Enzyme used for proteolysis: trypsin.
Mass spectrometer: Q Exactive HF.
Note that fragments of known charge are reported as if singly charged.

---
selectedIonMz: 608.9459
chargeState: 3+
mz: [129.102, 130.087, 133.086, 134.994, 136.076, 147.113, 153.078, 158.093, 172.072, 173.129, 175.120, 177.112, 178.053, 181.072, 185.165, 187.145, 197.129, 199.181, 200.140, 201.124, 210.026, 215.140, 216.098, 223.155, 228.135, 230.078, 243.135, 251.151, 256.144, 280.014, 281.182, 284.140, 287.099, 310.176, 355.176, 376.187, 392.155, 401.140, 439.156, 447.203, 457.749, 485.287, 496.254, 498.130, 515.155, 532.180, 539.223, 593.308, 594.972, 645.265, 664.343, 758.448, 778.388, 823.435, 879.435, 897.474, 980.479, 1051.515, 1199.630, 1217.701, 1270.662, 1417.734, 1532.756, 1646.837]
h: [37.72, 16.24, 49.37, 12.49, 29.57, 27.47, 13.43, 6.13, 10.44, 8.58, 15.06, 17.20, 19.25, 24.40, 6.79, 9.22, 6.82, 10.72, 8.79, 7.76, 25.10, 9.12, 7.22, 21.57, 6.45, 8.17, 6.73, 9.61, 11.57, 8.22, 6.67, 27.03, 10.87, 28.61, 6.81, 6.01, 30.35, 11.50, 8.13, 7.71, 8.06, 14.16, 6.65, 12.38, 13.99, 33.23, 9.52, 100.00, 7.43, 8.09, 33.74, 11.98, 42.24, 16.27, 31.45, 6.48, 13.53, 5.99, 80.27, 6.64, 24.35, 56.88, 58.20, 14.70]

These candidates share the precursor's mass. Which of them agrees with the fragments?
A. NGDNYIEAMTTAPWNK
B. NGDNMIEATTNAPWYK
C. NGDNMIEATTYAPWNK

Selected: B, NGDNMIEATTNAPWYK.

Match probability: 0.99
Annotation: 129.102 -> y1-H2O, 130.087 -> y1-NH3, 136.076 -> imm. Y, 147.113 -> y1, 172.072 -> b2, 287.099 -> b3, 310.176 -> y2, 355.176 -> internal-APW, 401.140 -> b4, 447.203 -> internal-PWY, 496.254 -> y3, 515.155 -> b5-NH3, 532.180 -> b5, 593.308 -> y4, 645.265 -> b6, 664.343 -> y5, 778.388 -> y6, 879.435 -> y7, 980.479 -> y8, 1051.515 -> y9